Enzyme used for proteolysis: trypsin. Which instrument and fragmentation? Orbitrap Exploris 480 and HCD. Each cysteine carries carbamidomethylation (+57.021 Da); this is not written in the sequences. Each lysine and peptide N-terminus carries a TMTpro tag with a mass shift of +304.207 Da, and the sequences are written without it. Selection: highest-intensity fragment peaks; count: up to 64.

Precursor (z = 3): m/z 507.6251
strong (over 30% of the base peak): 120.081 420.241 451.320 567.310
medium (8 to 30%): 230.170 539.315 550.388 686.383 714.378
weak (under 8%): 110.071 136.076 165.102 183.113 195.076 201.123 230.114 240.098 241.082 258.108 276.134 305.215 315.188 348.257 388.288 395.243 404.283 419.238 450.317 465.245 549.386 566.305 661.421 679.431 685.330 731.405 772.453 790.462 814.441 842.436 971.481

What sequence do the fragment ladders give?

Precursor m/z = 507.6251, charge = 3+, neutral mass = 1519.853 Da.

Reading the y ions from the C-terminus, with water plus a proton (19.018) as the start:
y1 451.320: +432.302 = K(+304.21)
y2 550.388: +99.068 = V
y3 679.431: +129.043 = E
Gap from the last y ion to MH+: 841.43 = residues left unassigned

b-ion ladder, read starting at the N-terminus, from a single proton (1.007):
b1 420.241: +419.234 = D with the terminal +304.21
b2 567.310: +147.069 = F
b3 714.378: +147.068 = F
b4 842.436: +128.058 = Q
b5 971.481: +129.045 = E
MH+ minus water minus the last b ion: 531.37 = possibly K(+304.21) + V

matched_peptide = DFFQEVK; calculated_mass = 1519.853 Da.

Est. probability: 99%
Matched peaks:
y1: 451.320
y2: 550.388
y3: 679.431
b1: 420.241
b2: 567.310
b3: 714.378
b4: 842.436
b5: 971.481
y3-H2O: 661.421
y4-NH3: 790.462
y4-H2O²⁺: 395.243
a2: 539.315
a3: 686.383
a4: 814.441
int QE-CO: 230.114
int QE-H2O: 240.098
int QE: 258.108
int FQ: 276.134
imm. F: 120.081
whole tag: 305.215